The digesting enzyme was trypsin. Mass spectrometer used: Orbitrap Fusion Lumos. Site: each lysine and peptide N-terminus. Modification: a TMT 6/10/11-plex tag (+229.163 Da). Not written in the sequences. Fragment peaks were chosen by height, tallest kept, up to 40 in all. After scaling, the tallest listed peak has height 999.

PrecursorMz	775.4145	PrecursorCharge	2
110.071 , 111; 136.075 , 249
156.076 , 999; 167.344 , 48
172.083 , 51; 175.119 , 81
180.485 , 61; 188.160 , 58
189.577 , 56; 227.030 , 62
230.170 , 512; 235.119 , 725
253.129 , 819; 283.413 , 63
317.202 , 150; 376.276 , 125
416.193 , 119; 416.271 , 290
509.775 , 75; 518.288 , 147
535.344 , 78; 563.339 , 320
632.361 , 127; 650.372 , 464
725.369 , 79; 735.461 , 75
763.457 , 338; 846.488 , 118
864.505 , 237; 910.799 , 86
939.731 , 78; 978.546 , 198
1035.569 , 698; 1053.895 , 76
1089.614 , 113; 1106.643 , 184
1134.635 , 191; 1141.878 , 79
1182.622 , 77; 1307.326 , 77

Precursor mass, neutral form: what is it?
Neutral mass: 1548.814 Da; formula: (m/z − 1.00728) × 2.

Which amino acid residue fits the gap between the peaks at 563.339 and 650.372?
Measured gap 87.033 versus residue mass 87.032: a match to serine (S).

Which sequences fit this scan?
SVFSLTNGVYPH
Confidence: confident

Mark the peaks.
110.071 → Imm-H
136.075 → Imm-Y
156.076 → y1
230.170 → tag ion
235.119 → y2-H2O
253.129 → y2
317.202 → b1
416.193 → y3
416.271 → b2
535.344 → a3
563.339 → b3
632.361 → b4-H2O
650.372 → b4
735.461 → a5
763.457 → b5
846.488 → b6-H2O
864.505 → b6
978.546 → b7
1035.569 → b8
1106.643 → a9
1134.635 → b9

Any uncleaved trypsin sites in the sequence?
No.

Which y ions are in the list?
y1, y2 and y3.

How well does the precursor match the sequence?
The m/z should be 775.4142 in theory, so the error is +0.3 ppm.

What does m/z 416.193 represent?
For m/z 416.193, the assignment is y3: the last 3 residues (YPH), charge 1+.